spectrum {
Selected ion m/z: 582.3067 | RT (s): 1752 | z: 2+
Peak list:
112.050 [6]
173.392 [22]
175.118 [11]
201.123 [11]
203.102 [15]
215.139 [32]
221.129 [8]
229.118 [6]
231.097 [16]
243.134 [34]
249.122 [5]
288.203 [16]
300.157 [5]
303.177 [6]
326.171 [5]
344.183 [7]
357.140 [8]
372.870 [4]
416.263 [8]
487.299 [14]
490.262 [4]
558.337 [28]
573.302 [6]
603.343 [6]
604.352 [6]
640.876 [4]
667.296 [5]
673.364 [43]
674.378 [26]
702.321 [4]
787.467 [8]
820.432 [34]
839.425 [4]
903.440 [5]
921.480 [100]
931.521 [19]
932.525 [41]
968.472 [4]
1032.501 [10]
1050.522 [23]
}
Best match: IETFDAALQR
Estimated confidence: confident
Alternative assignments: none
Precursor mass error: +0.5 ppm; Matched intensity: 64%; Cleavages seen: 9 of 9; From protein: Peptide deformylase (def, A0A0D8FST1); Termini: one end was not made by the enzyme
Annotated peaks:
921.480	y8
673.364	y6
243.134	b2
820.432	y7
215.139	a2
558.337	y5
1050.522	y9
231.097	int. ET
203.102	int. ET-CO
487.299	y4
175.118	y1
416.263	y3
221.129	int. TF-CO
344.183	b3
573.302	precursor-H2O^2+
303.177	y2
249.122	int. TF
326.171	b3-H2O

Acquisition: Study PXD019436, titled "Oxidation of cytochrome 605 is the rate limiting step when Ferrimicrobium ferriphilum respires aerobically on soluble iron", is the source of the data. The specimen is from Ferrimicrobium acidiphilum DSM 19497. Conditions of this sample: run type: fraction series; strain: DSM 19497; material: cells; fraction: basic reverse phase fraction 07. Peptides were produced with trypsin as the protease. The measurements used Orbitrap Fusion as the mass spectrometer and HCD for fragmentation.